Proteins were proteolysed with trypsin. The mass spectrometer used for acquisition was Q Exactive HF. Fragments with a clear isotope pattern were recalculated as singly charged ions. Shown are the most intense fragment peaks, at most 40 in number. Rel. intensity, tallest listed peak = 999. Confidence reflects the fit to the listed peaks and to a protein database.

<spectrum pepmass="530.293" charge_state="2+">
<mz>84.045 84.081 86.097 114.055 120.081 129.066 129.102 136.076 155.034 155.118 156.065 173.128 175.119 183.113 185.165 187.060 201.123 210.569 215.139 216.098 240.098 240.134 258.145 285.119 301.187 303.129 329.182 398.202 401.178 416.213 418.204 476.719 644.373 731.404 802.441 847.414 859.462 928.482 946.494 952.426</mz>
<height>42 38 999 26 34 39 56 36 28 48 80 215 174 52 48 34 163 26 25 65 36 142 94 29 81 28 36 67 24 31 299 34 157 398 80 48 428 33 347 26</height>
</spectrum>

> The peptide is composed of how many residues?
A total of 11 residues.

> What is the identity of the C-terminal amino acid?
The residue is arginine (R).

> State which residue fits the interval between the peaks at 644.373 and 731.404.
Observed difference: 87.031. Matching residue: serine (S). Residue mass: 87.032.

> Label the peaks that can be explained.
175.119 (y1+); 418.204 (y4+); 644.373 (y6+); 731.404 (y7+); 802.441 (y8+); 859.462 (y9+); 946.494 (y10+); 201.123 (b2+); 258.145 (b3+); 329.182 (b4+); 416.213 (b5+); 401.178 (y4-NH3+); 928.482 (y10-H2O+); 183.113 (b2-H2O+); 240.134 (b3-H2O+); 398.202 (b5-H2O+); 173.128 (a2+); 301.187 (a4+); 129.066 (internal-GA); 216.098 (internal-SGA); 303.129 (internal-SGAS); 86.097 (imm(L/I))

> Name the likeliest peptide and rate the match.
- LSGASIIGADR (99%)

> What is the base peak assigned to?
m/z 86.097 is labelled imm(L/I), which refers to the immonium ion of leucine or isoleucine.

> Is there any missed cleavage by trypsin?
There are none.

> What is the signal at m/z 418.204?
The signal at m/z 418.204 corresponds to y4+, namely the last 4 residues (GADR), charge 1+.